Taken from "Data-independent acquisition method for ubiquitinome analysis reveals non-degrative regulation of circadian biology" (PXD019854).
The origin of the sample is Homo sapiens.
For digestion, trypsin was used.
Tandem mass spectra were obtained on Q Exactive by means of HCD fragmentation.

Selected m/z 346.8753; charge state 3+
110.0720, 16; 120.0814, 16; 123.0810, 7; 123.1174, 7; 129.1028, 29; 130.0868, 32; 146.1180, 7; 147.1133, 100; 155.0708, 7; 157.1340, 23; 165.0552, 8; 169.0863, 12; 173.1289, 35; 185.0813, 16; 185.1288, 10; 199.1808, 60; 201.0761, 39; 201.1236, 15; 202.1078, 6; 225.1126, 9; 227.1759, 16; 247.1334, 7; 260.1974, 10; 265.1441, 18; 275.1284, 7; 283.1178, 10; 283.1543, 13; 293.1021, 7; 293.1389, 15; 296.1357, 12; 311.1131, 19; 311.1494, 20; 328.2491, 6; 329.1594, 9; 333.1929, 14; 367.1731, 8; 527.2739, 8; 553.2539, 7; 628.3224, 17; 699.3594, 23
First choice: LLLATGHWK (secure)
Elemental formula: C50H79N13O11
Calculated monoisotopic mass: 1037.6022 Da
Share of listed intensity explained: 53%
Cleavages seen: 6 of 8
Protein match: Tubulin--tyrosine ligase (TTL, Q8NG68)
Protein's organism: Homo sapiens
Ions assigned: imm(H) 110.0720 | y1-18 129.1028 | y1-17 130.0868 | y1 147.1133 | int LA-28 157.1340 | int LA 185.1288 | a2 199.1808 | b2 227.1759 | int TGH 296.1357 | y2 333.1929 | int ATGH 367.1731 | y4 527.2739 | y5 628.3224 | y6 699.3594